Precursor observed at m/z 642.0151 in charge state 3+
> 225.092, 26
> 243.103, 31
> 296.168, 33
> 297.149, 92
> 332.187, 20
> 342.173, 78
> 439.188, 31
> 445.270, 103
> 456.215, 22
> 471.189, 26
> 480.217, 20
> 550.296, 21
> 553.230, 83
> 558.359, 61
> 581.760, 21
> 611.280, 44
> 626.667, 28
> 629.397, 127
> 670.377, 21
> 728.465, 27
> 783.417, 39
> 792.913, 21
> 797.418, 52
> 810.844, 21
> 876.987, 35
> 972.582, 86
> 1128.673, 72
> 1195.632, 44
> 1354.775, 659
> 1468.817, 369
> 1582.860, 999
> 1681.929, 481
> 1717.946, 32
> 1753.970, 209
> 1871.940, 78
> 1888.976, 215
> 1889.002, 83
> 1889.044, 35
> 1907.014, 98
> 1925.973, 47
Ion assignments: {"b3": 243.103, "y4": 332.187, "b4": 342.173, "b5-NH3": 439.188, "y5": 445.270, "b5": 456.215, "b6-NH3": 553.230, "y6": 558.359, "y7": 629.397, "y8": 728.465, "y15-NH3^2+": 783.417, "y17^2+": 876.987, "y10": 972.582, "y11": 1128.673, "y13": 1354.775, "y14": 1468.817, "y15": 1582.860, "y16": 1681.929}
Leading candidate: GNAVNNPERPFVAILGGAK - 99%
Formula: C85H138N26O25
Explained intensity: 72%
Bond coverage: 12 of 18
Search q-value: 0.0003
Observed mass: 1923.023 Da
Termini: one end was not made by the enzyme

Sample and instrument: Peptides were produced with trypsin as the protease.